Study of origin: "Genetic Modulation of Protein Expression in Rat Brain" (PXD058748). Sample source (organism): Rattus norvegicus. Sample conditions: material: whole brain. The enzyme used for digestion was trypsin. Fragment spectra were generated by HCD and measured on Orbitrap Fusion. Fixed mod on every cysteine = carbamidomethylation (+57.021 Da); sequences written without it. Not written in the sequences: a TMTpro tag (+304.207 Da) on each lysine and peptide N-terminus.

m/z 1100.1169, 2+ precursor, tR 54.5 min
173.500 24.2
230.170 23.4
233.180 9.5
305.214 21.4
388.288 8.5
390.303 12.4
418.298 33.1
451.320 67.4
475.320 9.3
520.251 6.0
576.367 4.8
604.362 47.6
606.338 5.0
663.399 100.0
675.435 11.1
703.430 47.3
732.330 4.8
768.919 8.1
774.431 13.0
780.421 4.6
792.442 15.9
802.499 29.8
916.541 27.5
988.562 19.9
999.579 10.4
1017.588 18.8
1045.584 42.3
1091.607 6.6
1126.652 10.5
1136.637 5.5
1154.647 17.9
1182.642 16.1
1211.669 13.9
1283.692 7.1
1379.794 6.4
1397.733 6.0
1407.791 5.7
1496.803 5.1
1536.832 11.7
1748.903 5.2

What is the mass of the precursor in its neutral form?
It comes to 2198.219 Da, via (m/z − 1.00728) × 2.

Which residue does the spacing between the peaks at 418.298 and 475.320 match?
Observed 57.022, residue mass 57.021, matched to glycine (G).

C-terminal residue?
K, that is, lysine.

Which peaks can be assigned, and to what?
451.320 (y1 +K), 663.399 (y3 +PD), 792.442 (y4 +E), 988.562 (y6 +PV), 1045.584 (y7 +G), 1182.642 (y8 +H), 1283.692 (y9 +T), 1397.733 (y10 +N), 1496.803 (y11 +V), 418.298 (b1 +L), 475.320 (b2 +G), 604.362 (b3 +E), 703.430 (b4 +V), 802.499 (b5 +V), 916.541 (b6 +N), 1017.588 (b7 +T), 1154.647 (b8 +H), 1211.669 (b9 +G), 606.338 (b9++), 1407.791 (b11 +PV), 1536.832 (b12 +E), 768.919 (b12++), 1748.903 (b14 +PD), 774.431 (y4-H2O), 999.579 (b7-H2O), 1136.637 (b8-H2O), 390.303 (a1), 576.367 (a3), 675.435 (a4), 1126.652 (a8), 1379.794 (a11), 1091.607 (prec-NH3++), 305.214 (tag ion)

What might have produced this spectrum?
LGEVVNTHGPVEPDK
Estimated confidence: secure, 99%
Not ruled out: none

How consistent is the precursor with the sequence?
Expected m/z 1100.1169; deviation 0.0 ppm.

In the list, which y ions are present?
y1, y3, y4, y6, y7, y8, y9, y10 and y11.

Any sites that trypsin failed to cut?
None present.

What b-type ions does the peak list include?
b1, b2, b3, b4, b5, b6, b7, b8, b9, b11, b12 and b14.